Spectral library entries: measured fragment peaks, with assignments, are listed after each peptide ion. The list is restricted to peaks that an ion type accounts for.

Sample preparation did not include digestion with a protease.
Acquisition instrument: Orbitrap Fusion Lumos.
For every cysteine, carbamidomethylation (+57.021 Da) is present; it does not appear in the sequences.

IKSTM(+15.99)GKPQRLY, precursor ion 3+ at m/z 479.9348
136.075 8 immonium Y
182.080 2 y_1
186.123 9 int(GK)
242.185 5 b_2
333.157 3 int(M(+15.99)GK)
431.249 2 y_7++
555.290 6 y_9++
579.323 4 y_4
659.350 2 y_5-NH3
676.375 95 y_5
804.473 3 y_6
861.488 16 y_7
944.530 13 y_8-CH4SO
1008.526 10 y_8
1045.577 8 y_9-CH4SO
1132.606 67 y_10-CH4SO
1178.594 8 y_10-H2O
1196.604 86 y_10
1260.699 35 y_11-CH4SO
1306.678 7 y_11-H2O
1307.670 12 y_11-NH3
1324.699 100 y_11
Conf.: almost certain

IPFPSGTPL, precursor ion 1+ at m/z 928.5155
120.080 20 immonium F
183.148 33 a_2
211.144 31 b_2
229.154 85 y_2
242.112 18 int(PSG)
330.200 11 y_3
332.160 7 int(FPS)
343.160 100 int(PSGT)
358.211 23 b_3
369.212 8 y_4-H2O
429.211 8 int(PFPS)
440.212 7 int(PSGTP)
455.263 14 b_4
456.243 11 y_5-H2O
486.233 11 int(PFPSG)
553.298 34 y_6-H2O
571.307 98 y_6
587.282 23 int(PFPSGT)
599.313 7 b_6
672.371 14 a_7
682.351 34 b_7-H2O
700.366 17 b_7
718.380 16 y_7
797.420 11 b_8
815.430 23 y_8
910.497 12 precursor-H2O
Conf.: almost certain